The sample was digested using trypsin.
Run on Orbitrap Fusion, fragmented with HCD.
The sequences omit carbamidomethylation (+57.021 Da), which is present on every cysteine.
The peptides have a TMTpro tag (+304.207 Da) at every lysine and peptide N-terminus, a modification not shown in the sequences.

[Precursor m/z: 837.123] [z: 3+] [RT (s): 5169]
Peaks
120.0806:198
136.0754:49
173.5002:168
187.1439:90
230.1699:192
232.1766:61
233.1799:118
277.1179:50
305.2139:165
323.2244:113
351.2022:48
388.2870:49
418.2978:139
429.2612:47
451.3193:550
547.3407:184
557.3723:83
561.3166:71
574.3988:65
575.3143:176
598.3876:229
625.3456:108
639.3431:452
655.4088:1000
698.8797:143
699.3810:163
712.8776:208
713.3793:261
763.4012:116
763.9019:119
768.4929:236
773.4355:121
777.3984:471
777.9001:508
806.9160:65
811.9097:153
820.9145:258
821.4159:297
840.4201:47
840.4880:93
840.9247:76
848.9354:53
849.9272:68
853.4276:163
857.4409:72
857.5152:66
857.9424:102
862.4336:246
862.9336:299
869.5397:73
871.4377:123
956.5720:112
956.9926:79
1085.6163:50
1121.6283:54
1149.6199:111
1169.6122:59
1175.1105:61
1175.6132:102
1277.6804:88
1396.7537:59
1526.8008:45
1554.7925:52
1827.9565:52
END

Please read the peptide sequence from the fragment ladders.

The precursor is at m/z 837.123, its charge is 3+, and its neutral mass is 2508.347 Da.

The y series goes from the C-terminus, and its starting value is water plus a proton (19.018):
y1 451.3193: +432.3015 = K(+304.21)
y2 598.3876: +147.0683 = F
y3 655.4088: +57.0212 = G
y4 768.4929: +113.0841 = L/I
y5 869.5397: +101.0468 = T
y6 956.5720: +87.0323 = S
y7 1085.6163: +129.0443 = E
End of the y ladder to MH+: 1423.74 = a gap of unknown composition

The b ladder begins at 1.007 (a proton) and is read from the N-terminus:
b1 418.2978: +417.2905 = L/I with the terminal +304.21
b2 574.3988: +156.1010 = R
b ion 857.5152: +283.1164 = perhaps P + W (order unknown)
b ion 1149.6199: +292.1047 = perhaps E + Y (order unknown)
b ion 1277.6804: +128.0605 = Q

Across the two ladders, b 1277.6804 to the complement of y 1085.6163: 147.07 = F

Partial sequence: LR<gap 283.1164><gap 292.1047>QFESTLGFK. Any L could be I.

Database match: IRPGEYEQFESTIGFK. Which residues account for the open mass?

PGE weighs 283.117, for the gap of 283.1164.
YE weighs 292.106, for the gap of 292.1047.
The peptide's calculated mass is 2508.351 Da.

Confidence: high, 99%
Annotation: Imm-F = 120.08; Imm-Y = 136.08; FE internal = 277.12; tag ion = 305.21; b1 = 418.30; b5^2+ = 429.26; y1 = 451.32; b2-NH3 = 557.37; b2 = 574.40; b7^2+ = 575.31; y2 = 598.39; b8^2+ = 639.34; y3 = 655.41; b9^2+ = 712.88; b9^2+ isotope = 713.38; y4 = 768.49; b10^2+ = 777.40; b10^2+ isotope = 777.90; b11-H2O^2+ = 811.91; b11^2+ = 820.91; b11^2+ isotope = 821.42; b5-NH3 = 840.49; b5 = 857.52; b12-H2O^2+ = 862.43; b12-H2O^2+ isotope = 862.93; y5 = 869.54; b12^2+ = 871.44; y6 = 956.57; y7 = 1085.62; a7 = 1121.63; b7 = 1149.62; b8 = 1277.68